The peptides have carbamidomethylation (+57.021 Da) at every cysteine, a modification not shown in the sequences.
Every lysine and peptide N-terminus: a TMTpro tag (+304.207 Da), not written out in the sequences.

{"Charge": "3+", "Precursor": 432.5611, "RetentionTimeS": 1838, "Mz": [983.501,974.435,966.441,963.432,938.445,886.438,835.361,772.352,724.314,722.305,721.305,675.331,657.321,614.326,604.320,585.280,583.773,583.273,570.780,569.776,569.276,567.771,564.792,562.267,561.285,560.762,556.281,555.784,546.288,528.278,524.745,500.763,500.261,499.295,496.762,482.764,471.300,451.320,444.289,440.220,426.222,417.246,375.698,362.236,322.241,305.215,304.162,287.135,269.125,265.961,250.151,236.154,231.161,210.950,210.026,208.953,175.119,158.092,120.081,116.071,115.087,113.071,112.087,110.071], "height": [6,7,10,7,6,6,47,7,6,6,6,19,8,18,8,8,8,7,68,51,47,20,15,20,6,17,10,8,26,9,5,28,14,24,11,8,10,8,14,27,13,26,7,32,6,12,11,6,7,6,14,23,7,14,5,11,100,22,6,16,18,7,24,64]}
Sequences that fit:
1) RCEELER (very high)
Modifications: only the fixed ones
Monoisotopic mass: 1294.6624 Da
Matched intensity: 35%
Bonds covered: 6 of 6
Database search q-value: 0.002
Neutral mass: 1294.661 Da
Fragment matches:
175.119  y1
304.162  y2
417.246  y3
546.288  y4
675.331  y5
835.361  y6
231.161  b1 2+
375.698  b3 2+
440.220  b4 2+
496.762  b5 2+
561.285  b6 2+
158.092  y1-NH3
287.135  y2-NH3
528.278  y4-H2O
657.321  y5-H2O
604.320  b2-NH3
112.087  R-NH3 immonium
305.215  whole tag

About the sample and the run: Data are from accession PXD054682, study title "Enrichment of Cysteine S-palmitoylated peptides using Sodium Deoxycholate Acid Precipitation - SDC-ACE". Species listed for the study: Acyrthosiphon pisum and Mus musculus. Recorded for this sample: material: tissue membrane protein fraction (pooled TMT mix of six tissues); tmt channels: kidney, heart, brain, liver, brown adipose tissue, white adipose tissue (2 replicates each), tissue mixture; extract: SDC-ACE enriched de-palmitoylated peptides; method: TMTpro labelling, high pH RP fractionation, Orbitrap Exploris 480, HCD; fraction: high pH fraction 05. The proteins had been digested by trypsin. Fragmentation was carried out by HCD.